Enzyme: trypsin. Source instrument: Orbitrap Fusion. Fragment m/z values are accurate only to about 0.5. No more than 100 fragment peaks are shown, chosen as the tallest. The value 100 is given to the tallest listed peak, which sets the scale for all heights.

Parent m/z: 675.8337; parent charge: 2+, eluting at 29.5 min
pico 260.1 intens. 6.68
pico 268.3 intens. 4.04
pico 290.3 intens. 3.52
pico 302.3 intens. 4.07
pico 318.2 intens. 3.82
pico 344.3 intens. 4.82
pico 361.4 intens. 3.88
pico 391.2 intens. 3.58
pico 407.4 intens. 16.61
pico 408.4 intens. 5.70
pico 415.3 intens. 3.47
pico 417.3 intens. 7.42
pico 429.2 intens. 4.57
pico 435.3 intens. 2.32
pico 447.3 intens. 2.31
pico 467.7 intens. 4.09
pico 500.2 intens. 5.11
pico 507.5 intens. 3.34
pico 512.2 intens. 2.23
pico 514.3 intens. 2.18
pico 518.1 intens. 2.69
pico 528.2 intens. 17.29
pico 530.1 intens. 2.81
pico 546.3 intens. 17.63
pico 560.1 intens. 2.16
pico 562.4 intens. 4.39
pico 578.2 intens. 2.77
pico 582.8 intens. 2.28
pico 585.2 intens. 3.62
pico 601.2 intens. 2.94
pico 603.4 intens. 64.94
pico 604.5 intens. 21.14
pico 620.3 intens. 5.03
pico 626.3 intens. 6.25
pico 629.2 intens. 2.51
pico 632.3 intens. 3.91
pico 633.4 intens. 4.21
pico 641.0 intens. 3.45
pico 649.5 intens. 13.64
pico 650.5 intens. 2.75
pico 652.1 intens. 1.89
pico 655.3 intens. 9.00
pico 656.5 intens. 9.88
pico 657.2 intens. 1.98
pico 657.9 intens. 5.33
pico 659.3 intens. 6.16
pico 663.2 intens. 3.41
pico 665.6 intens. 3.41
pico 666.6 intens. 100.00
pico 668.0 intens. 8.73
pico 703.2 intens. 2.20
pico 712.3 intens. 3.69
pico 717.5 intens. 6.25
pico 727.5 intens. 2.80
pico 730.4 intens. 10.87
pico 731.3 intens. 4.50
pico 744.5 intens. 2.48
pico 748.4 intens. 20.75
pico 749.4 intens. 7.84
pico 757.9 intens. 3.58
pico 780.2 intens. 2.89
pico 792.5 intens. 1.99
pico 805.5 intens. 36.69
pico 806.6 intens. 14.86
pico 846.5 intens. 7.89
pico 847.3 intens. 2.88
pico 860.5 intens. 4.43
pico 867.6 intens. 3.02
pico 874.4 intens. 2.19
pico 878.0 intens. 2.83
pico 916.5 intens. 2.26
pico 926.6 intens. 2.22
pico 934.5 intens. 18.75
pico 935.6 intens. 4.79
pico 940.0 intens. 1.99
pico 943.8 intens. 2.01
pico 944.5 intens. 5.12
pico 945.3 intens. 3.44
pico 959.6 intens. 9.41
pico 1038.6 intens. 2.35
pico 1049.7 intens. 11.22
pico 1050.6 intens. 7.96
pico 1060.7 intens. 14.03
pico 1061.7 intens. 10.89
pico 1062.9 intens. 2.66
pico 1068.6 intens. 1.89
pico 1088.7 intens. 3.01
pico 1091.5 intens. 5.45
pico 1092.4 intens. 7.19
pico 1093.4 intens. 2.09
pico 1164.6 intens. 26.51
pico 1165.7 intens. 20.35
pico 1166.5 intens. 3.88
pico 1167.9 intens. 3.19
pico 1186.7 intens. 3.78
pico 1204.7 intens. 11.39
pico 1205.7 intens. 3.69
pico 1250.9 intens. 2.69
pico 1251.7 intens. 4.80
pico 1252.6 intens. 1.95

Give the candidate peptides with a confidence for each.
VSDDEMAPVFLK
Confidence in the match: very high

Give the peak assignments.
666.6 is precursor-H2O++ | 603.4 is y5 | 805.5 is y7 | 1164.6 is y10 | 604.5 is y5 13C | 748.4 is b7 | 1165.7 is y10 13C | 934.5 is y8 | 546.3 is b5 | 528.2 is b5-H2O | 407.4 is y3 | 806.6 is y7 13C | 1204.7 is b11 | 1049.7 is y9 | 730.4 is b7-H2O | 656.5 is y6-H2O | 1050.6 is y9 13C | 749.4 is b7 13C | 417.3 is b4 | 659.3 is b6-H2O | 408.4 is y3 13C | 1091.5 is b10 | 944.5 is b9 | 1251.7 is y11 | 935.6 is y8 13C | 731.3 is b7-H2O 13C | 302.3 is b3 | 1186.7 is b11-H2O | 1205.7 is b11 13C | 1252.6 is y11 13C